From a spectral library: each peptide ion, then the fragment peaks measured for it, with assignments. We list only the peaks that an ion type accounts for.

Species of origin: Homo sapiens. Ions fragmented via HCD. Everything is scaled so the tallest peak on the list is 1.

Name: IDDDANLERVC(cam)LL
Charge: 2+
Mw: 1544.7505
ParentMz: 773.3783
mass: [102.055,132.102,133.043,159.076,187.072,201.123,229.118,231.061,245.185,260.106,302.098,344.145,346.087,405.217,417.125,459.173,521.745,530.211,545.251,626.250,627.227,644.257,660.384,757.341,771.415,789.428,902.512,1016.562,1042.483,1087.595,1113.554,1124.519,1141.540,1202.614,1301.595,1317.638,1415.636,1432.689]
rel: [0.093,0.078,0.223,0.058,0.071,0.612,0.578,0.239,0.274,0.153,0.060,0.279,0.303,0.180,0.349,0.274,0.084,0.096,0.057,0.061,0.175,0.068,0.466,0.087,0.083,1.000,0.509,0.871,0.351,0.426,0.078,0.065,0.318,0.274,0.346,0.612,0.088,0.418]
label: ["immonium E","y1","immonium C(cam)","internal DA-CO","internal DA","a2","b2","internal DD","y2","internal VC(cam)","internal DDA","b3","internal DDD","y3","internal DDDA","b4","b9 2+","b5","internal ERVC(cam)","b6-H2O","b6-NH3","b6","y5","b7","y6-H2O","y6","y7","y8","b9","y9","a10","b10-NH3","b10","y10","b11","y11","y12-NH3","y12"]
Probability correct: 90%

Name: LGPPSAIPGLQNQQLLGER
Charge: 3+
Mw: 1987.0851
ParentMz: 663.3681
mass: [127.087,155.082,175.119,240.171,242.150,243.110,256.129,264.135,268.166,282.145,299.172,304.162,339.167,353.184,361.184,365.221,369.214,370.210,371.170,396.225,413.235,466.267,474.268,484.254,495.296,505.278,510.266,523.289,534.284,543.290,587.353,618.363,636.373,667.865,668.356,676.869,697.403,698.389,715.411,733.425,790.446,826.446,843.470,903.529,940.489,957.513,1068.545,1085.573,1198.662,1255.677,1335.704,1352.736]
rel: [0.028,0.121,0.118,0.031,0.024,0.041,0.051,0.033,0.092,0.050,0.025,0.037,0.033,0.107,0.384,0.022,0.029,0.046,0.035,0.143,0.028,0.243,0.337,0.026,0.051,0.098,0.066,0.261,0.063,0.022,0.317,0.127,0.553,0.030,0.218,1.000,0.026,0.057,0.318,0.088,0.097,0.047,0.156,0.065,0.068,0.344,0.065,0.112,0.023,0.043,0.027,0.054]
label: ["internal GP-CO","internal GP","y1","a3","internal LQ","internal QN","internal PSA","internal PPS-H2O","b3","internal PPS","internal GLQ","y2","internal GPPS","internal PPSA","y3","b4","internal PSAI","internal QQL","internal QNQ","internal PGLQ","y7-H2O 2+","internal PPSAI","y4","internal LQNQ","a6","b6-H2O","internal PGLQN","b6","y9-H2O 2+","y9 2+","y5","b7-H2O","b7","y12-H2O 2+","y12-NH3 2+","y12 2+","y6-H2O","y6-NH3","y6","b8","b9","y7-NH3","y7","b10","y8-NH3","y8","y9-NH3","y9","y10","y11","y12-NH3","y12"]
Probability correct: 99%

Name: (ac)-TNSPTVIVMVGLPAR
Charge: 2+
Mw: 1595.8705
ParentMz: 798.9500
mass: [175.120,240.100,317.147,327.133,343.211,345.142,456.296,513.317,525.235,612.389,624.305,642.310,737.382,743.429,755.402,842.500,955.576,1252.751]
rel: [0.151,0.301,0.107,0.085,0.523,0.569,0.323,0.437,0.164,0.291,0.454,0.120,0.083,0.439,0.155,0.588,1.000,0.838]
label: ["y1","b2-H2O","a3","b3-H2O","y3","b3","y4","y5","b5-H2O","y6","b6-H2O","b6","b7-H2O","y7","b7","y8","y9","y12"]
Probability correct: 99%